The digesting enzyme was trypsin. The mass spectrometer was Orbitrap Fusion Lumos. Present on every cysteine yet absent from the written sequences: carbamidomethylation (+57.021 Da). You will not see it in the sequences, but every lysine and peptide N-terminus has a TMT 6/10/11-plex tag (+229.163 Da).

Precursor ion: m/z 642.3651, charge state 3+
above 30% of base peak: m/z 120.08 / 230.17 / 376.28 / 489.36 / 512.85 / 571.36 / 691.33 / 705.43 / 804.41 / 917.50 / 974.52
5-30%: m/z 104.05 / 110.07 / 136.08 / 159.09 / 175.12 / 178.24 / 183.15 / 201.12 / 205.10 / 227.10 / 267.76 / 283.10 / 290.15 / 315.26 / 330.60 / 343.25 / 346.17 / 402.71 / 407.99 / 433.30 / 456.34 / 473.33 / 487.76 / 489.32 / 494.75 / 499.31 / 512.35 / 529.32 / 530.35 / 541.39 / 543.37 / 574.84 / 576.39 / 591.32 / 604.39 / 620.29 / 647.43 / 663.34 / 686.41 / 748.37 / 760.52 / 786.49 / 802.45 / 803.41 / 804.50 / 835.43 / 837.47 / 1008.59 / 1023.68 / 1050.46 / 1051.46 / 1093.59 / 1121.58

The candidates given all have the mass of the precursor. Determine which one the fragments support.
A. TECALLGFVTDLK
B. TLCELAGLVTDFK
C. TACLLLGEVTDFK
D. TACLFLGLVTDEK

Option A. Match counts for b and y ions: 12 for A, 4 for B, 1 for C and 1 for D.

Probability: 0.99
Annotation: 120.08 is immonium F, 201.12 is int. VT, 205.10 is int. GF, 230.17 is cleaved tag, 376.28 is y1, 489.36 is y2, 604.39 is y3, 620.29 is b3, 663.34 is a4, 691.33 is b4, 705.43 is y4, 786.49 is y5-H2O, 804.41 is b5, 804.50 is y5, 917.50 is b6, 974.52 is b7, 1008.59 is y7, 1093.59 is a8, 1121.58 is b8